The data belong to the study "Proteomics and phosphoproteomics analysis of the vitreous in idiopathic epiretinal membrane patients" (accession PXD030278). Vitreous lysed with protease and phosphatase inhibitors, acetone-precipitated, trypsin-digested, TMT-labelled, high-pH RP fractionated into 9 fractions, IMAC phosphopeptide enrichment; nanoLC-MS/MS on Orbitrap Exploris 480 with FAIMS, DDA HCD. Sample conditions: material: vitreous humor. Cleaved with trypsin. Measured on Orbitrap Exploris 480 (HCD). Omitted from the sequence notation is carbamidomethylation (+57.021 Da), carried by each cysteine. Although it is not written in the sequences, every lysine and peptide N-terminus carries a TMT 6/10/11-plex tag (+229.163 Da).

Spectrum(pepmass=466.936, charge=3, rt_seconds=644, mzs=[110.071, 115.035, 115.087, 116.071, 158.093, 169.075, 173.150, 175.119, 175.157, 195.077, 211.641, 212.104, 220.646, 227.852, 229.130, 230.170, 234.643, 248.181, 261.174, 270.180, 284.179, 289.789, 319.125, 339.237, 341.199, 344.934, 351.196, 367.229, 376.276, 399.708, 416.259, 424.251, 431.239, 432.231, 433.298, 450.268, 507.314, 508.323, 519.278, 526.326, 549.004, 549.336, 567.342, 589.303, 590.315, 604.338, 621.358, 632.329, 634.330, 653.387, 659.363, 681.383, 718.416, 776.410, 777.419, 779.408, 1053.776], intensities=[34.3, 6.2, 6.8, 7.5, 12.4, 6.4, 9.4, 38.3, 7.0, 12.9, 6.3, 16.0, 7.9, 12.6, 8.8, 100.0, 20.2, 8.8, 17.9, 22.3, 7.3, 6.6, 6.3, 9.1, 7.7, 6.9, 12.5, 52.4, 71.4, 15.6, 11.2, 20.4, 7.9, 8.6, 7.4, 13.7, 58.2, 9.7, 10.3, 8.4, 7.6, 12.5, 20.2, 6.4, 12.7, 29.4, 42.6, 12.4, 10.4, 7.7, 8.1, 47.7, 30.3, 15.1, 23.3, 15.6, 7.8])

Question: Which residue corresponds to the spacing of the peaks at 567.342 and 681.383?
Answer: Taking the difference yields 114.041, in agreement with asparagine (N), residue mass 114.043.

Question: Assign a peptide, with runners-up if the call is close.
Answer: HTVNPNMK
How sure: high

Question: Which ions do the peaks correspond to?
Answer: 376.276 y1; 507.314 y2; 621.358 y3; 718.416 y4; 367.229 b1; 234.643 b2^2+; 567.342 b3; 284.179 b3^2+; 681.383 b4; 341.199 b4^2+; 604.338 y3-17; 351.196 y4-17^2+; 450.268 b2-18; 549.336 b3-18; 339.237 a1; 212.104 internal-NP; 110.071 H immonium; 230.170 cleaved tag

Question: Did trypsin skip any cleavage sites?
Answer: It has none.

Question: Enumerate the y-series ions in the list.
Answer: y1, y2, y3 and y4.

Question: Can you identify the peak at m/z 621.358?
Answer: m/z 621.358 is labelled y3, which refers to the last 3 residues (NMK), charge 1+.